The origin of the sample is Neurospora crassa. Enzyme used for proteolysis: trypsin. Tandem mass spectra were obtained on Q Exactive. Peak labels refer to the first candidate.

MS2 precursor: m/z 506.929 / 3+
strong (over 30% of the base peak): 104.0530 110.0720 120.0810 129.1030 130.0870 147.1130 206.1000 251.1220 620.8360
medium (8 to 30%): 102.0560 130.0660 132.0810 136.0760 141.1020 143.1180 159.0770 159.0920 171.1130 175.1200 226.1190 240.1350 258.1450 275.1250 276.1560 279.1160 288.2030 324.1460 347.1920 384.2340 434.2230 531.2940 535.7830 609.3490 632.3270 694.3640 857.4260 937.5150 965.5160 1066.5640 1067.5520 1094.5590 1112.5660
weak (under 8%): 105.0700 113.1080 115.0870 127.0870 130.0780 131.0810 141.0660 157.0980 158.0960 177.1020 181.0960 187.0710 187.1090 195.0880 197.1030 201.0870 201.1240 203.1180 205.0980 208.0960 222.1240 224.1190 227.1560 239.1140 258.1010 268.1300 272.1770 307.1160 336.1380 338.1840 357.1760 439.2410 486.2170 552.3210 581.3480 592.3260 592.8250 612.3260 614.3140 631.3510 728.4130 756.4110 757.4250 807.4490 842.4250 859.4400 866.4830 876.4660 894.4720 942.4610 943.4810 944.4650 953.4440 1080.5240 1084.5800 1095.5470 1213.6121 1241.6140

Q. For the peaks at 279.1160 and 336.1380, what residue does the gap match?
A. A gap of 57.0220 fits glycine (G), residue mass 57.0215.

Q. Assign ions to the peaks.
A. {"y1 +K": 147.1130, "y2 +E": 276.1560, "y3 +A": 347.1920, "y4 +S": 434.2230, "y6 +PT": 632.3270, "y10++": 535.7830, "y11++ +L": 592.3260, "y12++ +G": 620.8360, "y13++ +F": 694.3640, "b2 +MF": 279.1160, "b3 +G": 336.1380, "y1-H2O": 129.1030, "y1-NH3": 130.0870, "y2-H2O": 258.1450, "y2-NH3++": 130.0660, "y6-H2O": 614.3140, "y12-NH3++": 612.3260, "b10-H2O": 1067.5520, "a2": 251.1220, "internal SA-CO": 131.0810, "internal SA-H2O": 141.0660, "internal GL-CO": 143.1180, "internal SA": 159.0770, "internal GL": 171.1130, "internal FG-CO": 177.1020, "internal AE": 201.0870, "internal FG": 205.0980, "internal PQ": 226.1190, "internal PTSA": 357.1760, "internal GLGR": 384.2340, "internal GRPQ": 439.2410, "internal PTSAE": 486.2170, "immonium E": 102.0560, "immonium M": 104.0530, "immonium F": 120.0810, "y11++ 13C": 592.8250}

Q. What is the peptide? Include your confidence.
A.
1. MFGLGRPQPTSAEK, confident, 99%

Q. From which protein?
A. Mitochondrial import inner membrane translocase subunit tim10 (tim10, Q9C0N3), residues 1 to 14.